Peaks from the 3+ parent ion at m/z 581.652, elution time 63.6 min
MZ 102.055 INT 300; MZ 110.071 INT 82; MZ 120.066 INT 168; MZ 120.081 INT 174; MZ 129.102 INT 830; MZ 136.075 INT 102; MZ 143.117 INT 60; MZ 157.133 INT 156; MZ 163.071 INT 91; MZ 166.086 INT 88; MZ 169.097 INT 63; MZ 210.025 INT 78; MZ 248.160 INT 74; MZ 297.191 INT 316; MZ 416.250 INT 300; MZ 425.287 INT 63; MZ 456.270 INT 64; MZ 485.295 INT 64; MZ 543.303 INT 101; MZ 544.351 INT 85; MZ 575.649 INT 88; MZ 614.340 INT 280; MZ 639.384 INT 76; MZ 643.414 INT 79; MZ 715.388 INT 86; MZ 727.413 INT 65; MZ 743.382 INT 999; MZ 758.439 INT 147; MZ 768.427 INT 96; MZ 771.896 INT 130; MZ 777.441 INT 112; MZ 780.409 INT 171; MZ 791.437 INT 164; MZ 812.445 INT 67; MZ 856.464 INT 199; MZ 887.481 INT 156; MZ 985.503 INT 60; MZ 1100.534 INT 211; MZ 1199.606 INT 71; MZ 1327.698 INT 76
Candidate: RWLSAEIEDVKPAKT [0.99]
Chemical formula: C78H127N21O24
Calculated mass: 1741.9363 Da
Matched intensity: 60%
Cleavages seen: 11 of 14
Protein match: NADH dehydrogenase [ubiquinone] 1 alpha subcomplex subunit 9, mitochondrial (NDUFA9, Q16795)
Protein positions: 360-374
Neutral mass: 1741.934 Da
Order taken from the database: R1-L3, P12-A13
Annotation: 120.066: y1; 248.160: y2; 416.250: y4; 643.414: y6; 758.439: y7; 887.481: y8; 456.270: b3; 543.303: b4; 614.340: b5; 743.382: b6; 856.464: b7; 985.503: b8; 1100.534: b9; 1199.606: b10; 1327.698: b11; 812.445: b14++; 102.055: y1-H2O; 715.388: a6; 575.649: p-H2O+++; 169.097: int PA; 297.191: int KPA; 425.287: int KPAK

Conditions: The analysed material came from Homo sapiens. Sample details: material: prefrontal cortex, sarkosyl-insoluble filament extract; clinical group: FTLD-TDP type C; extract: sarkosyl-insoluble, chymotrypsin digest; fraction: 4. Digestion: chymotrypsin. Instrument = Q Exactive Plus; fragmentation = HCD.